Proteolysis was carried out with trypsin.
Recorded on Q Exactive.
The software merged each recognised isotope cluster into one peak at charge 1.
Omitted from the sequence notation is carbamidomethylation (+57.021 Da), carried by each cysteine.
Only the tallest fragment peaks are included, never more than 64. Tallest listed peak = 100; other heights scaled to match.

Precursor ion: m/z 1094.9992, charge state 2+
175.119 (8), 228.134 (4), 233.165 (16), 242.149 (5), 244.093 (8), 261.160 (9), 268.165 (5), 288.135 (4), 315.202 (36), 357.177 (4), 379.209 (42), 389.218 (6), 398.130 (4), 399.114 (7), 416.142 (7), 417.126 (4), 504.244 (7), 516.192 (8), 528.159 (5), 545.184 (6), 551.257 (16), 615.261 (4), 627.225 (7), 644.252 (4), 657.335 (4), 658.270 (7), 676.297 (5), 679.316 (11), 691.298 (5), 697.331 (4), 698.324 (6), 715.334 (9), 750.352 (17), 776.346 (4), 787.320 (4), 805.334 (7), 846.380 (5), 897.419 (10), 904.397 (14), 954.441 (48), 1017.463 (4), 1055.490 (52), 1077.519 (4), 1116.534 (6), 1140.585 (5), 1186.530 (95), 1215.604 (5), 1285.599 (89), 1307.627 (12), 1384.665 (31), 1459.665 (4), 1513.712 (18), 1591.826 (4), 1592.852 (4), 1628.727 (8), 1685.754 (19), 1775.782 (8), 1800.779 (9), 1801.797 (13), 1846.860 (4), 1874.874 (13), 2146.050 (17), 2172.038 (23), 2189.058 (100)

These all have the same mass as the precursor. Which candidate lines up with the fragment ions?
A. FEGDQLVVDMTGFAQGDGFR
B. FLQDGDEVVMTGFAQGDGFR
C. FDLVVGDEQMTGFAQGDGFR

B
Looking at matched b and y ions, we get 9 for A, 21 for B and 9 for C.

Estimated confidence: confident
Peak annotations:
| m/z | ion |
|---|---|
| 175.119 | y1 |
| 233.165 | a2 |
| 242.149 | LQ internal |
| 244.093 | QD internal |
| 261.160 | b2 |
| 357.177 | LQD internal |
| 379.209 | y3 |
| 389.218 | b3 |
| 416.142 | QDGD internal |
| 417.126 | DGDE internal |
| 504.244 | b4 |
| 551.257 | y5 |
| 676.297 | b6 |
| 679.316 | y6 |
| 750.352 | y7 |
| 787.320 | b7-H2O |
| 805.334 | b7 |
| 897.419 | y8 |
| 904.397 | b8 |
| 954.441 | y9 |
| 1055.490 | y10 |
| 1186.530 | y11 |
| 1285.599 | y12 |
| 1384.665 | y13 |
| 1513.712 | y14 |
| 1628.727 | y15 |
| 1685.754 | y16 |
| 1800.779 | y17 |
| 1801.797 | y17 isotope |